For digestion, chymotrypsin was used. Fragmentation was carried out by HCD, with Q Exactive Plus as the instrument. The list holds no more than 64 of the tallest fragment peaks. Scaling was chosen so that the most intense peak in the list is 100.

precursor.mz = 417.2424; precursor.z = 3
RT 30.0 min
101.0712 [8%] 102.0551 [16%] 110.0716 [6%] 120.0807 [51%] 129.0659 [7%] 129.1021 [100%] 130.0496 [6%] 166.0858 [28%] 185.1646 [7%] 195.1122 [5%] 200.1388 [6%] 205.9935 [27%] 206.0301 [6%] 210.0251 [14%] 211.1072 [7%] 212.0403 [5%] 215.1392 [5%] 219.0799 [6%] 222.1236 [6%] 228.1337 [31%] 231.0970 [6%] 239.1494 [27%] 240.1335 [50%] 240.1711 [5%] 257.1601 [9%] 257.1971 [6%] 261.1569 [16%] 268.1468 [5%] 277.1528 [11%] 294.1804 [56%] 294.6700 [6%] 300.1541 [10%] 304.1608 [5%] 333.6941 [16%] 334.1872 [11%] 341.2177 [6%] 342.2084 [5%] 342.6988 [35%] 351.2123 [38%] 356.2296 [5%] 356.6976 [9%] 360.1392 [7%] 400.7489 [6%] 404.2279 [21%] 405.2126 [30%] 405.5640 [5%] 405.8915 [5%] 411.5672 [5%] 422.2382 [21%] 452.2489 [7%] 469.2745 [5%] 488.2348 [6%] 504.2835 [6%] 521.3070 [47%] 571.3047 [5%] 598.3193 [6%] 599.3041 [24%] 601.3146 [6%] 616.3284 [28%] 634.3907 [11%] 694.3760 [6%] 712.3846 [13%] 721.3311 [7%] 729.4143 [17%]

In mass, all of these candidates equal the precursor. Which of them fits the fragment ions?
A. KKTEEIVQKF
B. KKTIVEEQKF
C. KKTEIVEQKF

Selected: A, KKTEEIVQKF.

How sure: near certain, 99%
Peak identities:
ion	m/z
imm(Q)	101.07
imm(E)	102.06
imm(F)	120.08
b2++	129.10
y1	166.09
internal VQ-CO	200.14
internal VQ	228.13
internal TE	231.10
b2-NH3	240.17
internal QK	257.16
b2	257.20
y4++	261.16
y2-NH3	277.15
y2	294.18
b5-NH3++	300.15
b3-NH3	341.22
internal VQK	356.23
b6-NH3++	356.70
internal TEE	360.14
y3-H2O	404.23
y3-NH3	405.21
precursor-NH3+++	411.57
y3	422.24
b4-H2O	469.27
internal KTEE	488.23
y4-NH3	504.28
y4	521.31
b5-H2O	598.32
b5-NH3	599.30
b5	616.33
y5	634.39
b6-NH3	712.38
b6	729.41